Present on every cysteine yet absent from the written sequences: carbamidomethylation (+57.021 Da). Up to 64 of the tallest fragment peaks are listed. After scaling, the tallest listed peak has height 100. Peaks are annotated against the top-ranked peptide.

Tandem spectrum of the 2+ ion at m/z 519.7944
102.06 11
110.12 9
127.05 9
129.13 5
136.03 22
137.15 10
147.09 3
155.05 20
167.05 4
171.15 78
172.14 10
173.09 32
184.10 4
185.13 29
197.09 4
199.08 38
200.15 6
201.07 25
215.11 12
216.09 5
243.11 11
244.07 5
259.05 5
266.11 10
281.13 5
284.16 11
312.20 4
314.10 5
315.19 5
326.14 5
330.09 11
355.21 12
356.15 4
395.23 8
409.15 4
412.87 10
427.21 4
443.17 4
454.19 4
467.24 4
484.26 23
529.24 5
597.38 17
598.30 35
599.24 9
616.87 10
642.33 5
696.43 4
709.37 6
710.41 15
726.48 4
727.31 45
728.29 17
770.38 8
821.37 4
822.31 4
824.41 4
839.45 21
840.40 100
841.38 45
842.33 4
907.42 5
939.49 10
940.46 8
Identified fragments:
185.13: y1
284.16: y2
355.21: y3
484.26: y4
243.11: y4++
598.30: y5
727.31: y6
840.40: y7
939.49: y8
199.08: b2
312.20: b3
167.05: y1-H2O
266.11: y2-H2O
467.24: y4-NH3
709.37: y6-H2O
710.41: y6-NH3
171.15: a2
356.15: y3 13C
599.24: y5 13C
728.29: y6 13C
841.38: y7 13C
Leading candidate: VVLENEAVR(+10)
P(correct): 0.99
Mods: a heavy SILAC label on R9
Formula: C38[13C]6H77N9[15N]4O15
Monoisotopic mass: 1037.5745 Da
From protein: Coatomer subunit gamma-2 (COPG2, Q9UBF2)
Position in protein: 480-488
Observed mass: 1037.574 Da
Order taken from the database: none

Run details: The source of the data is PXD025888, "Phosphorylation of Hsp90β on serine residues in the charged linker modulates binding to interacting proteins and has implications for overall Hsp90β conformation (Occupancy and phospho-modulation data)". Sample from Homo sapiens. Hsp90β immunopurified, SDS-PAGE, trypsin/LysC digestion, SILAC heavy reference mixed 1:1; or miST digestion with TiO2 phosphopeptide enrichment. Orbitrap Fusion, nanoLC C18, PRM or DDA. These spectra were measured on Orbitrap Fusion. Fragments were measured at unit resolution, so match them within 0.5 m/z.